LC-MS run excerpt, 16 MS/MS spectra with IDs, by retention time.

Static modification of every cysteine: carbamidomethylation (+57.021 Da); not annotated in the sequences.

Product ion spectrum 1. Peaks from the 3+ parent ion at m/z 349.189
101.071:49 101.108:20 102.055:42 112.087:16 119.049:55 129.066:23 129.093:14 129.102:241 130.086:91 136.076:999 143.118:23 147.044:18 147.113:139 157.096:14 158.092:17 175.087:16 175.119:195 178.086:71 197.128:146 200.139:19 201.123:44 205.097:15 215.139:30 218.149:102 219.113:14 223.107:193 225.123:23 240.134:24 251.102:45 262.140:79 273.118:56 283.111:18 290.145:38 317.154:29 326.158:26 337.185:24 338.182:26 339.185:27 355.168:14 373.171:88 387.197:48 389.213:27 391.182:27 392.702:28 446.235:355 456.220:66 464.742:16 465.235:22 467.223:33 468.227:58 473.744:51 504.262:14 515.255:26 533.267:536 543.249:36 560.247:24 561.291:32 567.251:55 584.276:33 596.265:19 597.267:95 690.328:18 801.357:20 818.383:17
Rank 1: VKQEGLEDK (very likely)
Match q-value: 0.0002
What each peak is: 101.071 = imm. Q, 101.108 = imm. K, 102.055 = imm. E, 129.102 = y(1)-H2O+, 130.086 = y(1)-NH3+, 147.113 = y(1)+, 262.140 = y(2)+, 373.171 = y(3)-H2O+, 391.182 = y(3)+, 464.742 = y(8)-H2O++, 465.235 = y(8)-NH3++, 473.744 = y(8)++, 504.262 = y(4)+, 561.291 = y(5)+, 690.328 = y(6)+, 801.357 = y(7)-NH3+, 818.383 = y(7)+

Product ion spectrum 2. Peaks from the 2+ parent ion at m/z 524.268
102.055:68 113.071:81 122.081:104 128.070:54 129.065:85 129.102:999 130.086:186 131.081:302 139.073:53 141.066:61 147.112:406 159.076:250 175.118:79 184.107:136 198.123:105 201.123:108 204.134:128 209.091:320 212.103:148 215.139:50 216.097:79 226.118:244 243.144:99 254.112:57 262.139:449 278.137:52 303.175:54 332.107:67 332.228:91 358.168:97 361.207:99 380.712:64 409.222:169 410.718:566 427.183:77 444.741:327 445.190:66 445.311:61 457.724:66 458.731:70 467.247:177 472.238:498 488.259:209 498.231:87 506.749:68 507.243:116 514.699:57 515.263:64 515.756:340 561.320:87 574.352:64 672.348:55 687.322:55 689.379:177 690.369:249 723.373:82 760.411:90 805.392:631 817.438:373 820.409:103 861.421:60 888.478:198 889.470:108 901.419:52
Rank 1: NKDESLVDK (near certain)
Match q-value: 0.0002
What each peak is: 102.055 = imm. E, 129.102 = y(1)-H2O+, 130.086 = y(1)-NH3+, 147.112 = y(1)+, 226.118 = b(2)-NH3+, 243.144 = b(2)+, 262.139 = y(2)+, 332.107 = int. DES, 358.168 = b(3)+, 361.207 = y(3)+, 445.190 = int. DESL, 458.731 = y(8)-NH3++, 467.247 = y(8)++, 515.263 = prec-H2O++, 515.756 = prec-NH3++, 561.320 = y(5)+, 672.348 = y(6)-H2O+, 687.322 = b(6)+, 690.369 = y(6)+, 805.392 = y(7)+, 901.419 = b(8)+
Likely also present: ASAGADELKGK (2+, m/z 523.78): 159.076 = b(2)+, 204.134 = y(2)+, 332.228 = y(3)+, 445.311 = y(4)+, 574.352 = y(5)+, 689.379 = y(6)+, 817.438 = y(8)+, 888.478 = y(9)+

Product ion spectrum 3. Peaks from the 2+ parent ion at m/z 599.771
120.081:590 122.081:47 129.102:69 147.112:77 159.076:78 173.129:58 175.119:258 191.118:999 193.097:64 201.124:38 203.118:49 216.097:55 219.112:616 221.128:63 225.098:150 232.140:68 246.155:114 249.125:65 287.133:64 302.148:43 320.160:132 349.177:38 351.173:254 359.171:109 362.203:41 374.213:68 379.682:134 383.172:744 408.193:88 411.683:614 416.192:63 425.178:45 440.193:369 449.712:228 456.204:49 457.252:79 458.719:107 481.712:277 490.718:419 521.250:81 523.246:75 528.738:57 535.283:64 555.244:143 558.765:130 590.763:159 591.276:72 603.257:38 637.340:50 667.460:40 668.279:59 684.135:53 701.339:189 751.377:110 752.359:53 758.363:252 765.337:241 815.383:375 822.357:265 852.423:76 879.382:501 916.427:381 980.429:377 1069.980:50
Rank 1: AFTGGPM[Oxidation]M[Oxidation]QAR (near certain)
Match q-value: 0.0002
Protein's organism: Marchantia polymorpha
What each peak is: 120.081 = imm. F, 159.076 = int. TG, 175.119 = y(1)+, 191.118 = a(2)+, 216.097 = int. TGG, 219.112 = b(2)+, 221.128 = int. FT-CO, 246.155 = y(2)+, 249.125 = int. FT, 302.148 = b(3)-H2O+, 320.160 = b(3)+, 351.173 = y(6)-CH4SO++, 359.171 = b(4)-H2O+, 374.213 = y(3)+, 379.682 = y(7)-CH4SO++, 383.172 = y(6)++, 408.193 = y(8)-CH4SO++, 411.683 = y(7)++, 416.192 = b(5)-H2O+, 440.193 = y(8)++, 457.252 = y(4)-CH4SO+, 458.719 = y(9)-CH4SO++, 481.712 = y(9)-H2O++, 490.718 = y(9)++, 521.250 = y(4)+, 555.244 = y(10)-H2O++, 590.763 = prec-H2O++, 668.279 = y(5)+, 701.339 = y(6)-CH4SO+, 758.363 = y(7)-CH4SO+, 765.337 = y(6)+, 815.383 = y(8)-CH4SO+, 822.357 = y(7)+, 879.382 = y(8)+, 916.427 = y(9)-CH4SO+, 980.429 = y(9)+

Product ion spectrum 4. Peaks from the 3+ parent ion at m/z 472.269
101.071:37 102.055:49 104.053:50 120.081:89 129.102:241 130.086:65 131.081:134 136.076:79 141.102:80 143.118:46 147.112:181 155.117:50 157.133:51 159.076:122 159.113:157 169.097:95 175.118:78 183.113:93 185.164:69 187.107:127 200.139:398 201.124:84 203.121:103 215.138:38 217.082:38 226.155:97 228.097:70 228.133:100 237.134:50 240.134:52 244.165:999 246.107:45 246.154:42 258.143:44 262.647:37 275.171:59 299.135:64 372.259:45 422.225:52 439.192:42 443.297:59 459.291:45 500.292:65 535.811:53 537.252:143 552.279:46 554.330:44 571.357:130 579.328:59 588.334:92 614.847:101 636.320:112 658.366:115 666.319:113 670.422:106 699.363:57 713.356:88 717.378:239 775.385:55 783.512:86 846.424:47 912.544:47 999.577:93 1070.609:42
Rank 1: VSASASELVQAKPK (near certain)
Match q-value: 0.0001
Protein's organism: Marchantia polymorpha
What each peak is: 101.071 = imm. Q, 102.055 = imm. E, 129.102 = y(1)-H2O+, 130.086 = y(1)-NH3+, 131.081 = int. SA-CO, 147.112 = y(1)+, 159.076 = int. SA, 159.113 = a(2)+, 169.097 = b(2)-H2O+, 187.107 = b(2)+, 200.139 = int. AK, 217.082 = int. SE, 226.155 = y(2)-H2O+, 228.097 = int. SAS-H2O, 228.133 = int. VQ, 240.134 = b(3)-H2O+, 244.165 = y(2)+, 246.107 = int. SAS, 258.143 = b(3)+, 372.259 = y(3)+, 443.297 = y(4)+, 500.292 = y(9)++, 535.811 = y(10)++, 554.330 = y(5)-NH3+, 571.357 = y(5)+, 579.328 = y(11)++, 614.847 = y(12)++, 658.366 = y(13)++, 670.422 = y(6)+, 783.512 = y(7)+, 912.544 = y(8)+, 999.577 = y(9)+, 1070.609 = y(10)+

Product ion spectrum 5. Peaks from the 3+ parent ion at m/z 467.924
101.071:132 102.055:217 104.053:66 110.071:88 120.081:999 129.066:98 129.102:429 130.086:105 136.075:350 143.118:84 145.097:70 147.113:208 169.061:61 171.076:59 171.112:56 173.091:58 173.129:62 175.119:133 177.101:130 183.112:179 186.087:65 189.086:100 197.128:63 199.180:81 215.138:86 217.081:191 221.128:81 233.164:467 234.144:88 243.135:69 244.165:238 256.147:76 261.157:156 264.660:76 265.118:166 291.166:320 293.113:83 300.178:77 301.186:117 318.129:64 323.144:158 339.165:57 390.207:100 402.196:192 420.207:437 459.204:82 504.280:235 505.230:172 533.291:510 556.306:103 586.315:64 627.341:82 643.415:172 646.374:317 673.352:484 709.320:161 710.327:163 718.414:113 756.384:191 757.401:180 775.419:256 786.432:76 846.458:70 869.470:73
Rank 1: VKEQAAELLEGSK (near certain)
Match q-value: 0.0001
What each peak is: 101.071 = imm. Q, 102.055 = imm. E, 129.102 = y(1)-H2O+, 130.086 = y(1)-NH3+, 147.113 = y(1)+, 234.144 = y(2)+, 291.166 = y(3)+, 402.196 = y(4)-H2O+, 420.207 = y(4)+, 533.291 = y(5)+, 556.306 = b(5)+, 627.341 = b(6)+, 646.374 = y(6)+, 756.384 = b(7)+, 757.401 = y(7)-H2O+, 775.419 = y(7)+, 846.458 = y(8)+, 869.470 = b(8)+

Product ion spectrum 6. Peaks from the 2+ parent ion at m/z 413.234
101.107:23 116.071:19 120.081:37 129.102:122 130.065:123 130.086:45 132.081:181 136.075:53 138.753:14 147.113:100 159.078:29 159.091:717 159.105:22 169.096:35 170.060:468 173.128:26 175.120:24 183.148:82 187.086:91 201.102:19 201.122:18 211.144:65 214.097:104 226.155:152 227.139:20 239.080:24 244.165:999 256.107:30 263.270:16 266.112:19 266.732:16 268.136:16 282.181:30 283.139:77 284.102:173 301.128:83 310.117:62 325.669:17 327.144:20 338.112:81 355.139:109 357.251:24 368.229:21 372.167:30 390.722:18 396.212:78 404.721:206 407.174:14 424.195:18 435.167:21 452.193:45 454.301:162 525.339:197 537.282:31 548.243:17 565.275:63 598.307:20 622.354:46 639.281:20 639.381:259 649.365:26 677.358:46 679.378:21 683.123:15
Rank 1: WNAPIPK (near certain)
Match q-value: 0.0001
What each peak is: 101.107 = imm. K, 129.102 = y(1)-H2O+, 130.086 = y(1)-NH3+, 147.113 = y(1)+, 159.091 = imm. W, 169.096 = int. AP, 183.148 = int. PI-CO, 211.144 = int. PI, 226.155 = y(2)-H2O+, 227.139 = y(2)-NH3+, 244.165 = y(2)+, 282.181 = int. API, 283.139 = int. NAP, 284.102 = b(2)-NH3+, 301.128 = b(2)+, 355.139 = b(3)-NH3+, 357.251 = y(3)+, 372.167 = b(3)+, 404.721 = prec-NH3++, 452.193 = b(4)-NH3+, 454.301 = y(4)+, 525.339 = y(5)+, 565.275 = b(5)-NH3+, 622.354 = y(6)-NH3+, 639.381 = y(6)+

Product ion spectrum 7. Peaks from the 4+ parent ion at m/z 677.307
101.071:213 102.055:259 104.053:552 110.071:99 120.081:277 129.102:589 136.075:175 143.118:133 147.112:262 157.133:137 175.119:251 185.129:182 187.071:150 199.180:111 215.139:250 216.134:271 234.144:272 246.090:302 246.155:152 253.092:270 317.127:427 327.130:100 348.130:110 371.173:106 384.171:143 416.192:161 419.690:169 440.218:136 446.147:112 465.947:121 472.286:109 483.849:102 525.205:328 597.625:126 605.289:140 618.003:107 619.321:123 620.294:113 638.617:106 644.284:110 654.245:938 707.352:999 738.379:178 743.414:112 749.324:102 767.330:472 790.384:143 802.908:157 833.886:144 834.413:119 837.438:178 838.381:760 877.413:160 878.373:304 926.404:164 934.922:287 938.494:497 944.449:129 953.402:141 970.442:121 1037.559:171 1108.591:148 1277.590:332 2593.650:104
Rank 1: DHSNAELADSSSSKPDNLMGSTDLSK (near certain)
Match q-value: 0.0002
What each peak is: 102.055 = imm. E, 104.053 = imm. M, 110.071 = imm. H, 129.102 = y(1)-H2O+, 147.112 = y(1)+, 157.133 = int. LA-CO, 185.129 = int. LA, 187.071 = int. AD, 216.134 = y(2)-H2O+, 234.144 = y(2)+, 253.092 = b(2)+, 327.130 = int. PDN, 384.171 = b(7)++, 416.192 = int. NLMG, 419.690 = b(8)++, 525.205 = b(5)+, 654.245 = b(6)+, 707.352 = y(7)+, 749.324 = b(7)-H2O+, 767.330 = b(7)+, 790.384 = y(15)++, 833.886 = y(16)++, 838.381 = b(8)+, 877.413 = y(17)++, 878.373 = b(17)++, 926.404 = b(18)-NH3++, 934.922 = b(18)++, 953.402 = b(9)+, 970.442 = y(19)++, 1277.590 = y(12)+

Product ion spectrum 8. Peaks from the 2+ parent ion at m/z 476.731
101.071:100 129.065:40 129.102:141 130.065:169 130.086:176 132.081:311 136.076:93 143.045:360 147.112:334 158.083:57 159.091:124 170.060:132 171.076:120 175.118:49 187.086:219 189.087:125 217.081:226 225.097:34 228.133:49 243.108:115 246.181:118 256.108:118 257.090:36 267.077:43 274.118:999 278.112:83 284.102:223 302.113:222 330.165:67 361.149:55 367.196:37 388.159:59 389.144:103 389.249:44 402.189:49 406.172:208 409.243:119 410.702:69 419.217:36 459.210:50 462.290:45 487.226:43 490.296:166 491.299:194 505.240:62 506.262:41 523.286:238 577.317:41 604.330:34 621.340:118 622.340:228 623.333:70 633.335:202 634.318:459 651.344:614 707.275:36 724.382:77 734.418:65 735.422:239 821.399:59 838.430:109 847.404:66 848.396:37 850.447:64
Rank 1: DWQNYVK (near certain)
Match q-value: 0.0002
Protein's organism: Marchantia polymorpha
What each peak is: 101.071 = imm. Q, 129.102 = y(1)-H2O+, 130.086 = y(1)-NH3+, 136.076 = imm. Y, 147.112 = y(1)+, 159.091 = imm. W, 243.108 = int. QN, 246.181 = y(2)+, 274.118 = a(2)+, 278.112 = int. NY, 284.102 = b(2)-H2O+, 302.113 = b(2)+, 406.172 = int. QNY, 409.243 = y(3)+, 410.702 = y(6)-NH3++, 419.217 = y(6)++, 505.240 = int. QNYV, 506.262 = y(4)-NH3+, 523.286 = y(4)+, 634.318 = y(5)-NH3+, 651.344 = y(5)+, 707.275 = b(5)+
Likely also present: TDLMTLTR (2+, m/z 475.75): 175.118 = y(1)+, 217.081 = b(2)+, 330.165 = b(3)+, 389.249 = y(3)+, 490.296 = y(4)+, 621.340 = y(5)+, 734.418 = y(6)+

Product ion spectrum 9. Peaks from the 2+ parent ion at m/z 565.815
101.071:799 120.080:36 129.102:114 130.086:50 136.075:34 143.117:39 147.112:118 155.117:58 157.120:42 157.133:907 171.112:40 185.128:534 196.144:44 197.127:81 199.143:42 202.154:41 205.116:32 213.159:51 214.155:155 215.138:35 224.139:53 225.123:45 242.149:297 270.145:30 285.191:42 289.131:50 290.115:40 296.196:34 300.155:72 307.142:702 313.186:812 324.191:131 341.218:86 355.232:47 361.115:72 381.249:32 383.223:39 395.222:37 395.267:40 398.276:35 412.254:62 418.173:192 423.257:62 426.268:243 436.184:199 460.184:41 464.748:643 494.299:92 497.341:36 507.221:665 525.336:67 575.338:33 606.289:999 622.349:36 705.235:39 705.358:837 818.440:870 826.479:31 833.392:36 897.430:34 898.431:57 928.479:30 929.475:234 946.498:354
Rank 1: ALQLVVAECK (near certain)
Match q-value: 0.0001
Protein's organism: Marchantia polymorpha
What each peak is: 101.071 = imm. Q, 129.102 = y(1)-H2O+, 130.086 = y(1)-NH3+, 143.117 = int. VA-CO, 147.112 = y(1)+, 157.133 = a(2)+, 171.112 = int. VA, 185.128 = b(2)+, 199.143 = int. VV, 213.159 = int. LV, 214.155 = int. LQ-CO, 242.149 = int. LQ, 285.191 = a(3)+, 289.131 = y(2)-H2O+, 290.115 = y(2)-NH3+, 300.155 = int. VAE, 307.142 = y(2)+, 313.186 = b(3)+, 341.218 = int. QLV, 355.232 = int. LQL, 361.115 = int. AEC, 398.276 = a(4)+, 418.173 = y(3)-H2O+, 426.268 = b(4)+, 436.184 = y(3)+, 460.184 = int. VAEC, 464.748 = y(8)-H2O++, 497.341 = a(5)+, 507.221 = y(4)+, 525.336 = b(5)+, 606.289 = y(5)+, 705.358 = y(6)+, 818.440 = y(7)+, 929.475 = y(8)-NH3+, 946.498 = y(8)+

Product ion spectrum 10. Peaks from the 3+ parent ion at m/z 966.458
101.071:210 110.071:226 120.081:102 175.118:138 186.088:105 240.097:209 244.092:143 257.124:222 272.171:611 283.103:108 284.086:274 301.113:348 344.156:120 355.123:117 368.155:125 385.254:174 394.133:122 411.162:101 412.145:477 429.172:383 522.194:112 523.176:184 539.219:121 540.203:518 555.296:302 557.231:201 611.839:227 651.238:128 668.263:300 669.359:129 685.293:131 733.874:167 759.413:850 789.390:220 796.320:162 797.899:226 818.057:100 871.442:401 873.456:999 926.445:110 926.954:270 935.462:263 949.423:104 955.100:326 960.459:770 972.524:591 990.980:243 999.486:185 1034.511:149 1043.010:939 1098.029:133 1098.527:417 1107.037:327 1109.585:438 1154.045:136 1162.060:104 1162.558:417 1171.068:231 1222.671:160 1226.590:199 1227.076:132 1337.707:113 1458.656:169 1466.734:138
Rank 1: QGDQQQQSQQFQEDLHVNPNYIPR (near certain)
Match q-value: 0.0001
Protein's organism: Marchantia polymorpha
What each peak is: 101.071 = a(1)+, 110.071 = imm. H, 120.081 = imm. F, 175.118 = y(1)+, 186.088 = b(2)+, 244.092 = int. DQ, 257.124 = int. QQ, 272.171 = y(2)+, 283.103 = b(3)-H2O+, 284.086 = b(3)-NH3+, 301.113 = b(3)+, 344.156 = int. QQS, 385.254 = y(3)+, 411.162 = b(4)-H2O+, 412.145 = b(4)-NH3+, 429.172 = b(4)+, 539.219 = b(5)-H2O+, 540.203 = b(5)-NH3+, 555.296 = y(9)++, 557.231 = b(5)+, 611.839 = y(10)++, 668.263 = b(6)-NH3+, 669.359 = y(11)++, 685.293 = b(6)+, 733.874 = y(12)++, 759.413 = y(6)+, 789.390 = y(13)-NH3++, 796.320 = b(7)-NH3+, 797.899 = y(13)++, 871.442 = y(14)++, 873.456 = y(7)+, 926.954 = y(15)-NH3++, 935.462 = y(15)++, 960.459 = prec-H2O+++, 972.524 = y(8)+, 990.980 = y(16)-NH3++, 999.486 = y(16)++, 1043.010 = y(17)++, 1098.029 = y(18)-H2O++, 1098.527 = y(18)-NH3++, 1107.037 = y(18)++, 1109.585 = y(9)+, 1162.060 = y(19)-H2O++, 1162.558 = y(19)-NH3++, 1171.068 = y(19)++, 1222.671 = y(10)+, 1226.590 = y(20)-NH3++, 1337.707 = y(11)+, 1466.734 = y(12)+

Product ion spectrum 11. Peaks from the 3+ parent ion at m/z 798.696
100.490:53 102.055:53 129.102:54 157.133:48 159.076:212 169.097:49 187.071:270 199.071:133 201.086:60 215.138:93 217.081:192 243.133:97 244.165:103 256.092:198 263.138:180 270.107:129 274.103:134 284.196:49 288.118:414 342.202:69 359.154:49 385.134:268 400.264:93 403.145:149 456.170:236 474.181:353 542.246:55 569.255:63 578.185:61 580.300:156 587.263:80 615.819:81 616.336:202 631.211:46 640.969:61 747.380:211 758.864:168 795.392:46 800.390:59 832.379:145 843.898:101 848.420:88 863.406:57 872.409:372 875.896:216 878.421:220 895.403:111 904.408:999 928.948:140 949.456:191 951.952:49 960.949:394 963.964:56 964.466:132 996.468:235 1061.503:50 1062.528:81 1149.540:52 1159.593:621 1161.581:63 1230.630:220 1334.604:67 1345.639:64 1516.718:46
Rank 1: DASEALGSM[Oxidation]GNDAPLAMMSERPK (near certain)
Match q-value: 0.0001
What each peak is: 102.055 = imm. E, 129.102 = y(1)-H2O+, 159.076 = a(2)+, 169.097 = int. AP, 187.071 = b(2)+, 199.071 = int. SE-H2O, 201.086 = int. EA, 217.081 = int. SE, 244.165 = y(2)+, 256.092 = b(3)-H2O+, 270.107 = int. ASE-H2O, 274.103 = b(3)+, 288.118 = int. ASE, 359.154 = int. ASEA, 385.134 = b(4)-H2O+, 400.264 = y(3)+, 403.145 = b(4)+, 456.170 = b(5)-H2O+, 474.181 = b(5)+, 569.255 = b(6)-H2O+, 580.300 = y(10)++, 587.263 = b(6)+, 615.819 = y(11)++, 616.336 = y(5)+, 747.380 = y(6)+, 758.864 = y(14)++, 832.379 = y(15)++, 843.898 = y(16)-CH4SO++, 872.409 = y(17)-CH4SO++, 875.896 = y(16)++, 878.421 = y(7)+, 895.403 = y(17)-H2O++, 904.408 = y(17)++, 928.948 = y(18)-CH4SO++, 949.456 = y(8)+, 951.952 = y(18)-H2O++, 960.949 = y(18)++, 964.466 = y(19)-CH4SO++, 996.468 = y(19)++, 1159.593 = y(10)+, 1230.630 = y(11)+, 1516.718 = y(14)+

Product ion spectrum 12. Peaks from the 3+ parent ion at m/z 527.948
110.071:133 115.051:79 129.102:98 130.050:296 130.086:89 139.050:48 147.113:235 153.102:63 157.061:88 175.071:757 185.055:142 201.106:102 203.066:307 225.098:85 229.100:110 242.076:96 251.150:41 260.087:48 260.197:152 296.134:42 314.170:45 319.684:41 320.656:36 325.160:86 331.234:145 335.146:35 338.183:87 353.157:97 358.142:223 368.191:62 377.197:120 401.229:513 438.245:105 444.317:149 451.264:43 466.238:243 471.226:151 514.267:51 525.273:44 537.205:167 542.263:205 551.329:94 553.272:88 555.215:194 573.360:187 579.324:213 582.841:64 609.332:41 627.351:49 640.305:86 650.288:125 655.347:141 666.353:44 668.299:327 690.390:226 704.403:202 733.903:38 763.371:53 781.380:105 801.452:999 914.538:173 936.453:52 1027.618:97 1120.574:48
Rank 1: DSGASHLIPMELALK (near certain)
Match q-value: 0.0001
What each peak is: 110.071 = imm. H, 129.102 = y(1)-H2O+, 130.086 = y(1)-NH3+, 147.113 = y(1)+, 175.071 = a(2)+, 185.055 = b(2)-H2O+, 201.106 = int. PM-CO, 203.066 = b(2)+, 225.098 = int. SH, 229.100 = int. PM, 242.076 = b(3)-H2O+, 251.150 = int. HL, 260.087 = b(3)+, 260.197 = y(2)+, 296.134 = int. ASH, 314.170 = int. ELA, 331.234 = y(3)+, 338.183 = int. SHL, 353.157 = int. GASH, 358.142 = int. PME, 401.229 = y(7)++, 444.317 = y(4)+, 451.264 = int. SHLI, 471.226 = int. IPME, 537.205 = b(6)-H2O+, 542.263 = int. PMELA, 555.215 = b(6)+, 573.360 = y(5)+, 582.841 = y(10)++, 640.305 = a(7)+, 650.288 = b(7)-H2O+, 655.347 = int. PMELAL, 668.299 = b(7)+, 690.390 = y(13)++, 704.403 = y(6)+, 733.903 = y(14)++, 763.371 = b(8)-H2O+, 781.380 = b(8)+, 801.452 = y(7)+, 914.538 = y(8)+, 1027.618 = y(9)+

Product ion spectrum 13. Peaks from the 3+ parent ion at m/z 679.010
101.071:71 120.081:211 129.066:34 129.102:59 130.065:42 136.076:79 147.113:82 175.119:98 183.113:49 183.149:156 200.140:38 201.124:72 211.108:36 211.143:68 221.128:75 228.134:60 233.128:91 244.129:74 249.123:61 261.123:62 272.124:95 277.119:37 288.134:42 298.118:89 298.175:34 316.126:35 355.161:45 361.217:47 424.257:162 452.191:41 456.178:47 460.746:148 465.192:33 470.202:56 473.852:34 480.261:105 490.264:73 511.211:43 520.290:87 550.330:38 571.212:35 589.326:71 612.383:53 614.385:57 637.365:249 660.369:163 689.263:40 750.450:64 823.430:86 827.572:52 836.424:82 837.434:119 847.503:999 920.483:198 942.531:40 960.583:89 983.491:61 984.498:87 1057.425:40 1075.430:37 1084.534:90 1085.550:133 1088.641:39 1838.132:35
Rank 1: EWATADDGTQIPISLVYR (very likely)
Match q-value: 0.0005
What each peak is: 101.071 = imm. Q, 136.076 = imm. Y, 175.119 = y(1)+, 244.129 = int. ATA, 288.134 = a(2)+, 298.118 = b(2)-H2O+, 298.175 = int. PIS, 316.126 = b(2)+, 424.257 = y(7)++, 470.202 = b(4)-H2O+, 550.330 = y(4)+, 637.365 = y(5)+, 750.450 = y(6)+, 847.503 = y(7)+, 960.583 = y(8)+, 1057.425 = b(10)-H2O+, 1075.430 = b(10)+, 1088.641 = y(9)+

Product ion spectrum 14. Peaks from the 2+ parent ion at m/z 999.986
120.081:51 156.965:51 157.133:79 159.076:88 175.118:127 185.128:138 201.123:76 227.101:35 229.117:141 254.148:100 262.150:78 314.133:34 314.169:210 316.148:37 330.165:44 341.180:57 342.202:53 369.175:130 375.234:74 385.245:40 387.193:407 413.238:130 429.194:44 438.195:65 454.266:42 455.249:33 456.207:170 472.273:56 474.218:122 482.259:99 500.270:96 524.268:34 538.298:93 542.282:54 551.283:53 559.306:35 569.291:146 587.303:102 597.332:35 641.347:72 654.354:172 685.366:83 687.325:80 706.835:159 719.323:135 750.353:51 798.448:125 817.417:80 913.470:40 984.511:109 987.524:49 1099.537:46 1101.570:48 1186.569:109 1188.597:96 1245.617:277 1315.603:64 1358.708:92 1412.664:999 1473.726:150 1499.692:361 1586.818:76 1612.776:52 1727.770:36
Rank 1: GTLDLSPESDADLFYLSR (near certain)
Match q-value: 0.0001
Protein's organism: Marchantia polymorpha
What each peak is: 120.081 = imm. F, 159.076 = b(2)+, 175.118 = y(1)+, 201.123 = int. LS, 227.101 = int. PE, 229.117 = int. LD, 254.148 = b(3)-H2O+, 262.150 = y(2)+, 314.133 = int. SPE, 316.148 = int. DLS, 330.165 = int. TLD, 342.202 = int. LDL, 369.175 = b(4)-H2O+, 375.234 = y(3)+, 472.273 = a(5)+, 482.259 = b(5)-H2O+, 500.270 = b(5)+, 538.298 = y(4)+, 559.306 = a(6)+, 569.291 = b(6)-H2O+, 587.303 = b(6)+, 685.366 = y(5)+, 706.835 = y(12)++, 750.353 = y(13)++, 798.448 = y(6)+, 913.470 = y(7)+, 984.511 = y(8)+, 1099.537 = y(9)+, 1186.569 = y(10)+, 1315.603 = y(11)+, 1412.664 = y(12)+, 1499.692 = y(13)+, 1612.776 = y(14)+

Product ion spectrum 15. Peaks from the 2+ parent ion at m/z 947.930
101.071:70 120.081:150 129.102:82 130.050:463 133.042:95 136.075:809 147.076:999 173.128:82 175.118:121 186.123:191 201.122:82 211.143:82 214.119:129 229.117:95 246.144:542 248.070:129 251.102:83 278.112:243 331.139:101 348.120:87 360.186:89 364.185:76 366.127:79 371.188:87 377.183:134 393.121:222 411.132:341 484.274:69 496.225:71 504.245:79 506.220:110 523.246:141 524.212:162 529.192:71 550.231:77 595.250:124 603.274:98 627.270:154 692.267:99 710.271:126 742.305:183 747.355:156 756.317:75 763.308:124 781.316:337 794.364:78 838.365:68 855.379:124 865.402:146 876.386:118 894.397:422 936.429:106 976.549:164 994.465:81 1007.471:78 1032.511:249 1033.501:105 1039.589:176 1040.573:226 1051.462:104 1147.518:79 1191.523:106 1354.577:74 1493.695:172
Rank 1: CSYLADAIIDSYYNVQ (near certain)
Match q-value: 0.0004
What each peak is: 101.071 = imm. Q, 130.050 = y(1)-NH3+, 133.042 = a(1)+, 136.075 = imm. Y, 147.076 = y(1)+, 186.123 = int. NV-CO, 214.119 = int. NV, 229.117 = y(2)-NH3+, 246.144 = y(2)+, 248.070 = b(2)+, 251.102 = int. SY, 278.112 = int. YN, 348.120 = int. DSY-H2O, 360.186 = y(3)+, 364.185 = int. SYL, 366.127 = int. DSY, 371.188 = int. LADA, 377.183 = int. YNV, 393.121 = b(3)-H2O+, 411.132 = b(3)+, 506.220 = y(4)-NH3+, 523.246 = y(4)+, 524.212 = b(4)+, 529.192 = int. DSYY, 595.250 = b(5)+, 692.267 = b(6)-H2O+, 710.271 = b(6)+, 756.317 = y(6)-NH3+, 763.308 = b(7)-H2O+, 781.316 = b(7)+, 876.386 = b(8)-H2O+, 894.397 = b(8)+, 1007.471 = b(9)+, 1191.523 = b(11)-H2O+, 1354.577 = b(12)-H2O+

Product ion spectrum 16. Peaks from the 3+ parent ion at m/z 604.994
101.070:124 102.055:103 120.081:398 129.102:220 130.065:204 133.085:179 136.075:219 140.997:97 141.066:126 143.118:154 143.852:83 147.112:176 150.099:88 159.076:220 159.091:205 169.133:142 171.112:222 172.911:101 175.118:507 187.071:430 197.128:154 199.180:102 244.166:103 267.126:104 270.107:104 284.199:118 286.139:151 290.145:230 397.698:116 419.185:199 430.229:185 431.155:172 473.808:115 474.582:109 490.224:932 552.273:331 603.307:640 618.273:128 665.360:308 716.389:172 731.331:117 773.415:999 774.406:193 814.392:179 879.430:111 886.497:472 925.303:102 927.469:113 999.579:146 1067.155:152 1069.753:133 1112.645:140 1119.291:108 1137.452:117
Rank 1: GEVGTEQLLLGLIAEDR (near certain)
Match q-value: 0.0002
Protein's organism: Marchantia polymorpha
What each peak is: 101.070 = imm. Q, 102.055 = imm. E, 143.118 = int. LG-CO, 159.076 = a(2)+, 171.112 = int. LG, 175.118 = y(1)+, 187.071 = b(2)+, 286.139 = b(3)+, 290.145 = y(2)+, 419.185 = y(3)+, 490.224 = y(4)+, 603.307 = y(5)+, 716.389 = y(6)+, 773.415 = y(7)+, 814.392 = b(8)+, 886.497 = y(8)+, 927.469 = b(9)+, 999.579 = y(9)+

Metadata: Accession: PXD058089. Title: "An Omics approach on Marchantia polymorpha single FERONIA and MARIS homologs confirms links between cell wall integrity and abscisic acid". Sample from Marchantia polymorpha. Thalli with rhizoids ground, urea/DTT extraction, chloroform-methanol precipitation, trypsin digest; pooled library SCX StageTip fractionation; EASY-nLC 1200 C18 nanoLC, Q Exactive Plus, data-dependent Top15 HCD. Sample conditions: run type: fraction series; material: thallus with rhizoids; pooled conditions: Tak-1, Tak-2, Mpfer-1, Mpmri-1; extract: strong cation exchange fractionation; fraction: SCX fraction 6. Protease used: trypsin. Note that the data were acquired on Q Exactive Plus with HCD fragmentation.